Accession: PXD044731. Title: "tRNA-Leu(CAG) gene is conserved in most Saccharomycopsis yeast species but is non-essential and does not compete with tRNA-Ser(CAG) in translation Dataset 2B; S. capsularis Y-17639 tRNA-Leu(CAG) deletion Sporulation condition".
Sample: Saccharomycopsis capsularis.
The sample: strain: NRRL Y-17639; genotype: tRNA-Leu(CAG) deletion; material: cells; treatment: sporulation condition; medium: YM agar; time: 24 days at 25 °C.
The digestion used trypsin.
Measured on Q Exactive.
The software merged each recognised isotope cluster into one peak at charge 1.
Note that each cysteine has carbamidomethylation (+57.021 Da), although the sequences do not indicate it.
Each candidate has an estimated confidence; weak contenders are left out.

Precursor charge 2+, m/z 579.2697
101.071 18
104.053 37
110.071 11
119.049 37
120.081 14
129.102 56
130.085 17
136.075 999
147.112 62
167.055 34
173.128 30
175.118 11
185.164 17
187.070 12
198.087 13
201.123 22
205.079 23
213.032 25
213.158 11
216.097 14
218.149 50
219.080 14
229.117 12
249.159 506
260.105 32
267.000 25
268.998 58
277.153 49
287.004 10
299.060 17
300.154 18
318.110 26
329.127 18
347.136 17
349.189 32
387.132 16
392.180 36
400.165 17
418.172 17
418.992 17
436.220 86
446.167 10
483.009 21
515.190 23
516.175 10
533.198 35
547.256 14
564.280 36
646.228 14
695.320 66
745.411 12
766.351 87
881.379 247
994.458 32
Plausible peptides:
- YLDAMQSMAK - 99%
Calculated monoisotopic mass: 1156.5257 Da
Peak identities:
101.071 18 imm. Q
104.053 37 imm. M
110.071 11 ?
119.049 37 ?
120.081 14 ?
129.102 56 y1-H2O
130.085 17 y1-NH3
136.075 999 imm. Y
147.112 62 y1
167.055 34 ?
173.128 30 ?
175.118 11 ?
185.164 17 ?
187.070 12 internal DA
198.087 13 internal QS-H2O
201.123 22 y2-NH3
205.079 23 ?
213.032 25 ?
213.158 11 ?
216.097 14 internal QS
218.149 50 y2
219.080 14 internal SM
229.117 12 internal LD
249.159 506 a2
260.105 32 internal MQ
267.000 25 ?
268.998 58 ?
277.153 49 b2
287.004 10 ?
299.060 17 ?
300.154 18 internal LDA
318.110 26 internal DAM
329.127 18 internal MQS-H2O
347.136 17 internal MQS
349.189 32 y3
387.132 16 ?
392.180 36 b3
400.165 17 ?
418.172 17 internal AMQS
418.992 17 ?
436.220 86 y4
446.167 10 internal DAMQ
483.009 21 ?
515.190 23 ?
516.175 10 ?
533.198 35 ?
547.256 14 y5-NH3
564.280 36 y5
646.228 14 ?
695.320 66 y6
745.411 12 ?
766.351 87 y7
881.379 247 y8
994.458 32 y9